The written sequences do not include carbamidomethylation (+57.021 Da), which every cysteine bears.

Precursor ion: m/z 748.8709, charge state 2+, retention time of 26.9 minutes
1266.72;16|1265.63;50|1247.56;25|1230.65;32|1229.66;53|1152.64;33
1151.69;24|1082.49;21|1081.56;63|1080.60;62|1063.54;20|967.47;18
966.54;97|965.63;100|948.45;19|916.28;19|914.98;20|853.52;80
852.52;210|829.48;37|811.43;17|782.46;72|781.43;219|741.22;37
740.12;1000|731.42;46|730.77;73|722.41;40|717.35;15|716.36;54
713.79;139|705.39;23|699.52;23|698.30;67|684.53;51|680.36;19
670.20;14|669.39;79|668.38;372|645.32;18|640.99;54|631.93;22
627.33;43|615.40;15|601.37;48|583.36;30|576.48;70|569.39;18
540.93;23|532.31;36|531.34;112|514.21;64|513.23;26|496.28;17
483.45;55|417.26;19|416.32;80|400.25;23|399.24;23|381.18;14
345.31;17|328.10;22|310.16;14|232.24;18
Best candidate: ESEADLAIHDAIGR
ID confidence: 99%
Next best: none found
Mods: none
Precursor mass error: +0.4 ppm
Intensity explained: 79%
Cleavages seen: 12 of 13
Protein's organism: Eubacterium limosum
Marked peaks:
  232.24 y2
  345.31 y3
  416.32 y4
  483.45 y9 2+
  513.23 y5-H2O
  514.21 b5-H2O
  531.34 y5
  540.93 y10 2+
  576.48 y11 2+
  627.33 b6-H2O
  640.99 y12 2+
  645.32 b6
  668.38 y6
  669.39 y6 isotope
  684.53 y13 2+
  698.30 b7-H2O
  716.36 b7
  717.35 b7 isotope
  740.12 precursor-H2O 2+
  781.43 y7
  782.46 y7 isotope
  811.43 b8-H2O
  829.48 b8
  852.52 y8
  853.52 y8 isotope
  965.63 y9
  966.54 b9
  967.47 b9 isotope
  1080.60 y10
  1081.56 b10
  1082.49 b10 isotope
  1151.69 y11
  1152.64 b11
  1247.56 b12-H2O
  1265.63 b12
  1266.72 b12 isotope

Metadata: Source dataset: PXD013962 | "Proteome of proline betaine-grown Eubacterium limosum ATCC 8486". Biological source: Eubacterium limosum. The sample: strain: ATCC 8486; material: cells; medium: defined medium with 50 mM proline betaine; treatment: growth substrate proline betaine. Digested with trypsin. The experiment used Orbitrap Fusion as its mass spectrometer. Low-resolution MS/MS; allow 0.5 m/z on fragment masses.